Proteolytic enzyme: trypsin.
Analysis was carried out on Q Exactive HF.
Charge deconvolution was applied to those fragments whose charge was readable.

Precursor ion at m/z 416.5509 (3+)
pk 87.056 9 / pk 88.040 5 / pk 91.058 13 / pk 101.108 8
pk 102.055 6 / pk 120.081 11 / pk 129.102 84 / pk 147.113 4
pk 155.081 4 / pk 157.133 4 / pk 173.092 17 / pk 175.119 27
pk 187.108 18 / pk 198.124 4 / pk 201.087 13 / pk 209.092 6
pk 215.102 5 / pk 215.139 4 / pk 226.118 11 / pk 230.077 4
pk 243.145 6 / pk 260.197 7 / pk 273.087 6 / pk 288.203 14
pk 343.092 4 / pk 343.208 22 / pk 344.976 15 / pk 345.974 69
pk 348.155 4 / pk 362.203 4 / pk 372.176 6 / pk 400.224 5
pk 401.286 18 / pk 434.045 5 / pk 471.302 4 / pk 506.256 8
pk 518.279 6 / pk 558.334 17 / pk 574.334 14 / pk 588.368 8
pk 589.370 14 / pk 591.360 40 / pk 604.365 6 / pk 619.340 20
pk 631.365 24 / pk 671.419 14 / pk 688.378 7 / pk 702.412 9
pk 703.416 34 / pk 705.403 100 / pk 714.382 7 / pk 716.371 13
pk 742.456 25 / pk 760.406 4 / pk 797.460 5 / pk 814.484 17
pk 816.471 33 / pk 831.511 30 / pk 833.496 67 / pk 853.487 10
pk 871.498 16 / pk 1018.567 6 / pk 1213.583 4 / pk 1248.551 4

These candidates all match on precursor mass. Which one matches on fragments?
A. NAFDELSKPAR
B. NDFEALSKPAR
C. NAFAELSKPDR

Pick B, NDFEALSKPAR. b and y ions with a match: 5 for A, 9 for B and 1 for C.

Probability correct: 99%
Identified fragments:
a1: 87.056
imm D: 88.040
imm K: 101.108
imm E: 102.055
imm F: 120.081
y1: 175.119
b2: 230.077
y3: 343.208
y4: 471.302
y5: 558.334
y6: 671.419
y7: 742.456
y8-H2O: 853.487
y8: 871.498
y9: 1018.567